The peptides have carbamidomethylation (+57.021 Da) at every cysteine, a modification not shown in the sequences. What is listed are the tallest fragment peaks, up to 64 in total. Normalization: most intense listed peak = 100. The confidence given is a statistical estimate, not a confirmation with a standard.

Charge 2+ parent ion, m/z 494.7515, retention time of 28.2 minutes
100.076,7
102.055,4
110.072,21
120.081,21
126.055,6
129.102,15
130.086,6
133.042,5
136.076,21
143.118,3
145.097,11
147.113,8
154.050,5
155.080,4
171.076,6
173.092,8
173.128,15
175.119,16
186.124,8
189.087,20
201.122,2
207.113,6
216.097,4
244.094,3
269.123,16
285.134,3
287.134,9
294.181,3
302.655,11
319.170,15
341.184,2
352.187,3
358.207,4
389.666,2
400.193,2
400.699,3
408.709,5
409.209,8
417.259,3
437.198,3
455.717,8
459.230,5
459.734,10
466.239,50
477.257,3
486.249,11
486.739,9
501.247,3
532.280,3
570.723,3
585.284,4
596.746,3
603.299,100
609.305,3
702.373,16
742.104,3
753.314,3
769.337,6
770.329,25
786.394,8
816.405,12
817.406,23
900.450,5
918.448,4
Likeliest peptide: ATNVHFSGR
Confidence: confident
Close rivals: none close
Elemental formula: C42H65N15O13
Backbone bonds with an ion: 7 of 8
Marked peaks:
* 110.072 = Imm-H
* 120.081 = Imm-F
* 145.097 = a2
* 155.080 = b2-H2O
* 173.092 = b2
* 175.119 = y1
* 216.097 = int TN
* 269.123 = b3-H2O
* 285.134 = int HF
* 287.134 = b3
* 319.170 = y3
* 400.193 = y7-NH3++
* 408.709 = y7++
* 459.230 = y8++
* 466.239 = y4
* 585.284 = y5-H2O
* 603.299 = y5
* 702.373 = y6
* 816.405 = y7

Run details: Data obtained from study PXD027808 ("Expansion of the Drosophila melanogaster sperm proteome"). organism=Drosophila melanogaster. The sample: strain: w1118; material: sperm from seminal vesicles; time: 7 days old; medium: cornmeal medium. Digestion of the proteins employed trypsin. The experiment used Q Exactive as its mass spectrometer.